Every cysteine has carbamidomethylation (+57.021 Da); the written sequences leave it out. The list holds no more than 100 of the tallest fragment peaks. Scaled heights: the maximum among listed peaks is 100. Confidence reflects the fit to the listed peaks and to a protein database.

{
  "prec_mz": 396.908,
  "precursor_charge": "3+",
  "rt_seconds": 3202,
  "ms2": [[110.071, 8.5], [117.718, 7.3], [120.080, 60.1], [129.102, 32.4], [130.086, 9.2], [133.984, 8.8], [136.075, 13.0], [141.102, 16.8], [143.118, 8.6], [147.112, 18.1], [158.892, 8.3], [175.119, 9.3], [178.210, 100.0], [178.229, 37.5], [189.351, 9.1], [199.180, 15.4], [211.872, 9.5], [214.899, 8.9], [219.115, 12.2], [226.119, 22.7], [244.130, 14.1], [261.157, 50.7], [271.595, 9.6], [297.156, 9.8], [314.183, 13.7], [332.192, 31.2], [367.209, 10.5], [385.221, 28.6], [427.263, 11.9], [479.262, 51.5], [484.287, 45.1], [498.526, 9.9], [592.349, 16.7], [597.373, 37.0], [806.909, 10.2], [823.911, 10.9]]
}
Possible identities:
#1 K[GG]AAVLIFANK, probability 0.99
Calculated mass: 1187.7026 Da
Share of listed intensity explained: 57%
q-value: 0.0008
From protein: ADP-ribosylation factor-like protein 5B (ARL5B, Q96KC2)
Protein positions: 117-126
Protein's organism: Homo sapiens
Measured neutral mass: 1187.702 Da
Assigned peaks: {"imm F": 120.080, "y1-H2O": 129.102, "y1-NH3": 130.086, "y1": 147.112, "internal FA": 219.115, "y2-NH3": 244.130, "y2": 261.157, "b2-NH3": 297.156, "b2": 314.183, "y3": 332.192, "b3-H2O": 367.209, "b3": 385.221, "y4": 479.262, "b4": 484.287, "y5": 592.349, "b5": 597.373}

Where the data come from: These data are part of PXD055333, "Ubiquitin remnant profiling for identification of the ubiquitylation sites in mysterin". Sample origin: Homo sapiens. Digest: trypsin. Instrument used: Orbitrap Fusion Lumos. Fragmentation used: HCD.